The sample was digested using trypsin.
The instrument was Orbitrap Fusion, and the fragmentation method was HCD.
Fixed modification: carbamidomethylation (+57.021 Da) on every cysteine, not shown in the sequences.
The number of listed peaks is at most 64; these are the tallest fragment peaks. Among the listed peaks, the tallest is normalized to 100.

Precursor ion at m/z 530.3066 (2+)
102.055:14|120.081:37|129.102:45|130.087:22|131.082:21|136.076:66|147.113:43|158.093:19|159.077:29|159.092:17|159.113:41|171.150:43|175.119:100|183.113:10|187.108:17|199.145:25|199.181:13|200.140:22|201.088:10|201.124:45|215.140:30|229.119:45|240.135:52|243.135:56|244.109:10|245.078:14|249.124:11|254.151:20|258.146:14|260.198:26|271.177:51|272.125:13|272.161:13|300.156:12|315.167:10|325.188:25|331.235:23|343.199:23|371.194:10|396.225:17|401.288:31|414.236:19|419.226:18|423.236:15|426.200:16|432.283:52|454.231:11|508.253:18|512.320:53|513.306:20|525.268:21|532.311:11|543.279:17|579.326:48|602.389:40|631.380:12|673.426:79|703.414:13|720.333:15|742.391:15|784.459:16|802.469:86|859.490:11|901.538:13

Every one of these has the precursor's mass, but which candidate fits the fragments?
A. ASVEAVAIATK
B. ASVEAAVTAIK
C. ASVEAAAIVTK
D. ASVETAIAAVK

B.

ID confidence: very high, 99%
Interpreted peaks: 147.113 -> y1 | 260.198 -> y2 | 331.235 -> y3 | 432.283 -> y4 | 602.389 -> y6 | 673.426 -> y7 | 802.469 -> y8 | 901.538 -> y9 | 159.077 -> b2 | 258.146 -> b3 | 129.102 -> y1-H2O | 130.087 -> y1-NH3 | 784.459 -> y8-H2O | 240.135 -> b3-H2O | 131.082 -> a2 | 254.151 -> AVT-H2O internal | 272.125 -> EAA internal | 272.161 -> AVT internal | 300.156 -> VEA internal | 343.199 -> AAVT internal | 371.194 -> VEAA internal | 102.055 -> imm E